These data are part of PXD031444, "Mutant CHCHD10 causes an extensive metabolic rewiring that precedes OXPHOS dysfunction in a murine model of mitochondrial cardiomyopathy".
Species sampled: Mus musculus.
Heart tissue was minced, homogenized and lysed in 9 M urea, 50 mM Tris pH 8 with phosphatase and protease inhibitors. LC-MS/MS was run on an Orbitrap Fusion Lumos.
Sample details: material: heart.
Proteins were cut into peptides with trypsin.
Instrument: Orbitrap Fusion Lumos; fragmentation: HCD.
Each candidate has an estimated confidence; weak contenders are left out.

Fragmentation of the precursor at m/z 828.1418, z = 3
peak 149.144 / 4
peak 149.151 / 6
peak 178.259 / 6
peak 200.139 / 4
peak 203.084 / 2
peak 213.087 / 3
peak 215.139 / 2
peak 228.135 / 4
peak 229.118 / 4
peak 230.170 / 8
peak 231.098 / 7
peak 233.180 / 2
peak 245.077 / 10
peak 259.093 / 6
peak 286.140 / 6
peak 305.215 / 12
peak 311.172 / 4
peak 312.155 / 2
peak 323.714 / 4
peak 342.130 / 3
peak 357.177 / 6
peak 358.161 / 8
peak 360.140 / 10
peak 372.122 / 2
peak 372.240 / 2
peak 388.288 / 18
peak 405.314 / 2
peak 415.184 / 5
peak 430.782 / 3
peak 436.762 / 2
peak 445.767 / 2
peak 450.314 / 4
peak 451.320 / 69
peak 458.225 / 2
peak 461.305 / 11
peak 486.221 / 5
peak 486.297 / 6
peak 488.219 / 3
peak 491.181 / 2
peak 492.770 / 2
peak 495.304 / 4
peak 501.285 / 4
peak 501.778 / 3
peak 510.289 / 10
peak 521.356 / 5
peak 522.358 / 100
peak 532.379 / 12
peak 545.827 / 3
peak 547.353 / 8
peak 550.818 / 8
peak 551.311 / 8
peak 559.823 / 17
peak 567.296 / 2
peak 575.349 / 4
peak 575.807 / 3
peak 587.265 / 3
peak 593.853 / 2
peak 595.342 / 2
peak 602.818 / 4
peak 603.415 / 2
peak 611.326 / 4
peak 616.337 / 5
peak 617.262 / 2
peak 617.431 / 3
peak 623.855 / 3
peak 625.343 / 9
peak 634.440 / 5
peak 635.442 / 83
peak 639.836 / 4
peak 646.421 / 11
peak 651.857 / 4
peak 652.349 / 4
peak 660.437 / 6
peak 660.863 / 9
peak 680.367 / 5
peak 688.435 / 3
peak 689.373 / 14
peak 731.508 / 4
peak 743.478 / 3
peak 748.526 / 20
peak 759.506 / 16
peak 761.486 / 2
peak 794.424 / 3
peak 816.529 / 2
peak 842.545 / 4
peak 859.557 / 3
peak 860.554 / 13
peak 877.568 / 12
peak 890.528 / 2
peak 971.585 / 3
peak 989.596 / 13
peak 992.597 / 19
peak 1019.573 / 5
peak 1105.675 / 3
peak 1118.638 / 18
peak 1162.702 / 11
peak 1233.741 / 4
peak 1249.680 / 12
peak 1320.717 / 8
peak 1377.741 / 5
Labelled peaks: 522.358: y2, 635.442: y3, 451.320: y1, 748.526: y4, 992.597: y6, 1118.638: b7, 559.823: b7²⁺, 759.506: b4, 689.373: b10²⁺, 989.596: b6, 860.554: b5, 305.215: intact tag, 1249.680: b8, 532.379: b2, 877.568: y5, 1162.702: y8, 646.421: b3, 245.077: int DE, 360.140: int TEE, 625.343: b8²⁺, 660.863: b9²⁺, 358.161: int LDE, 550.818: b7-H2O²⁺, 547.353: int K[+304.2071]N, 551.311: b7-NH3²⁺, 1320.717: b9, 231.098: int TE, 660.437: int K[+304.2071]NL, 259.093: int EE, 286.140: int GLD, 357.177: int AGLD, 486.297: b6-H2O²⁺, 616.337: b8-H2O²⁺, 680.367: b10-H2O²⁺, 1377.741: b10, 415.184: int GLDE, 651.857: b9-H2O²⁺, 200.139: int NL-CO, 228.135: int NL, 652.349: b9-NH3²⁺, 323.714: b3²⁺, 731.508: a4, 495.304: b6²⁺, 229.118: int LD, 842.545: b5-H2O, 1233.741: y9, 794.424: b12-H2O²⁺, 971.585: b6-H2O, 859.557: y5-H2O, 430.782: b5²⁺, 1105.675: y7, 213.087: int TE-H2O, 342.130: int TEE-H2O, 617.431: y3-H2O, 458.225: int NLTE, 491.181: int TEEM, 761.486: int K[+304.2071]NLT, 215.139: int LT, 203.084: int MA
Proposed peptide: VK[+304.2071]NLTEEMAGLDEIIAK[+304.2071] - near certain, 98%
Mods: a TMTpro tag on K2 and a TMTpro tag on K17
Chemical formula: C97[13C]14H190N22[15N]4O34S
Mass error: +1.1 ppm
Matched intensity: 80%
Source protein: Myosin-6 (Myh6, Q02566)
Location: 977-993
Organism: Mus musculus